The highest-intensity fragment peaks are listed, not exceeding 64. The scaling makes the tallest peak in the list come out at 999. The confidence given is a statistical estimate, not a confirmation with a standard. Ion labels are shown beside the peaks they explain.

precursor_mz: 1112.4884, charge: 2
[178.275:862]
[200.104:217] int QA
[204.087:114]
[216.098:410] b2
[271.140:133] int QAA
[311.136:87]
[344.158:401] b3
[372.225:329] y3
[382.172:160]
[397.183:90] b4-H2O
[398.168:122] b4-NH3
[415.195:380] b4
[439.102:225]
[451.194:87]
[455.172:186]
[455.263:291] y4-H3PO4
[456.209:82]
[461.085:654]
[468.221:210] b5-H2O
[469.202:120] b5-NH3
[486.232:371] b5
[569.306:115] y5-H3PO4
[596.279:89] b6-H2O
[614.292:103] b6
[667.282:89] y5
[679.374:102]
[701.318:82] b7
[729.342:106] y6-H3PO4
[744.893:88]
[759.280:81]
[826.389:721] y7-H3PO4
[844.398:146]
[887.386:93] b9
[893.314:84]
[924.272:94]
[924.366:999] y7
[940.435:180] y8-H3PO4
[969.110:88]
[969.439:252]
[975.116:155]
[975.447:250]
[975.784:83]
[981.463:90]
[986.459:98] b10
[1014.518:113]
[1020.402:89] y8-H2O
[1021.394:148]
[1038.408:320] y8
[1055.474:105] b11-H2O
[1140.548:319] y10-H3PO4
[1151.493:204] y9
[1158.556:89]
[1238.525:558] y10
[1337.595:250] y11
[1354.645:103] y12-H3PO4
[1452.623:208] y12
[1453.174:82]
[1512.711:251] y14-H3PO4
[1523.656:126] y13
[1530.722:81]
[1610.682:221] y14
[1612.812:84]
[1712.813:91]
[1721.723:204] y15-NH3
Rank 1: SQQAAQSADVSLNPC(+57.02)NT(+79.97)PQK
Probability: 99%
Molecular formula: C86H143N28O37PS
Calculated monoisotopic mass: 2222.9627 Da
Error: -0.2 ppm
Share of listed intensity explained: 65%
Measured neutral mass: 2222.962 Da
Stretches of unproven order: S1-Q2, P14-C15, N16-T17, P18-K20

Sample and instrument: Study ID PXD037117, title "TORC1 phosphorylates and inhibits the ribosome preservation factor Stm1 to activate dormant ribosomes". The study's record names Saccharomyces cerevisiae and Homo sapiens. The study asks how TORC1 controls dormant ribosomes held by the preservation factor Stm1 under rapamycin or nitrogen starvation, and whether TORC1 phosphorylates Stm1 on re-feeding; the mammalian ortholog SERBP1 is also studied. Experimental condition: extract: phosphopeptides (Fe(III)-IMAC enrichment). Run on Orbitrap Fusion Lumos.